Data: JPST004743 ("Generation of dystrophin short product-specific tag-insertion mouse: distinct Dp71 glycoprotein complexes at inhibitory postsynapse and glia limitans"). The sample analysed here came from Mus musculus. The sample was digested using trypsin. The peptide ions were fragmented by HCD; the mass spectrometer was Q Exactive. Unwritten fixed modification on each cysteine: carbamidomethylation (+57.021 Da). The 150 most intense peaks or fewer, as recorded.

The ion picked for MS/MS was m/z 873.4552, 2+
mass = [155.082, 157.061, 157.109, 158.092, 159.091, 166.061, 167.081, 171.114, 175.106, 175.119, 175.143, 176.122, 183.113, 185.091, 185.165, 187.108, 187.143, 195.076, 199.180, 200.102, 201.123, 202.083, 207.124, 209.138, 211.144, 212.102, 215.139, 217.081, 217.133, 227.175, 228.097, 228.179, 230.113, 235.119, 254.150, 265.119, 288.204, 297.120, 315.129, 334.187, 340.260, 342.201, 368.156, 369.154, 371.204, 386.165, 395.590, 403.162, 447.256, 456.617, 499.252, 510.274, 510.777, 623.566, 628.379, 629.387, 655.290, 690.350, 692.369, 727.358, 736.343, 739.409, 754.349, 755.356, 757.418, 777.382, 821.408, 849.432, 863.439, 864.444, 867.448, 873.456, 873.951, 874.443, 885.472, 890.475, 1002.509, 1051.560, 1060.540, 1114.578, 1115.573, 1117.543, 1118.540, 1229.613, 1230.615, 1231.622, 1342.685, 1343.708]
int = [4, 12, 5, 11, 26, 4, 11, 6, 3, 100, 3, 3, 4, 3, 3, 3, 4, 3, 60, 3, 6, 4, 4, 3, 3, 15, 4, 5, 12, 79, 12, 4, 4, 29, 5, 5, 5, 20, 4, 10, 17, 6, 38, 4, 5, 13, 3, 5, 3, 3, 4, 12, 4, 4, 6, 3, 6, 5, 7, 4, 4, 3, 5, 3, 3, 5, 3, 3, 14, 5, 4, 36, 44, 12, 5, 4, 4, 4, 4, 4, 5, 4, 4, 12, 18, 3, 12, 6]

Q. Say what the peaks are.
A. y1 +R 175.12; y7 863.44; y8++ +R 510.27; b1 +[+27.9949]-Q 157.06; b2 +A 228.10; b3 +S 315.13; b4 +A 386.17; b5 +L 499.25; b7 +ID 727.36; b10 +RPA 1051.56; y1-H2O 157.11; y1-NH3 158.09; y8-NH3 1002.51; y9-NH3 1117.54; y10-NH3 1230.62; y11-NH3 1343.71; b3-H2O 297.12; b4-H2O 368.16; a2 200.10; prec++ 873.46; ASA-H2O internal 212.10; ASA internal 230.11; LID internal 342.20; y1 iso1 176.12; y8++ iso1 510.78; y7 iso1 864.44; prec++ iso1 873.95; y9-NH3 iso1 1118.54; y10-NH3 iso1 1231.62

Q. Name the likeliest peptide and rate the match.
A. [+27.9949]-QASALIDRPAPFFER
Assignment confidence: 0.90

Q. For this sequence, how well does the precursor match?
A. The error is +3.5 ppm relative to the theoretical m/z of 873.4521.

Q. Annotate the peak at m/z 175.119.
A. m/z: 175.119 | Ion: y1 | Description: the last residue (R), charge 1+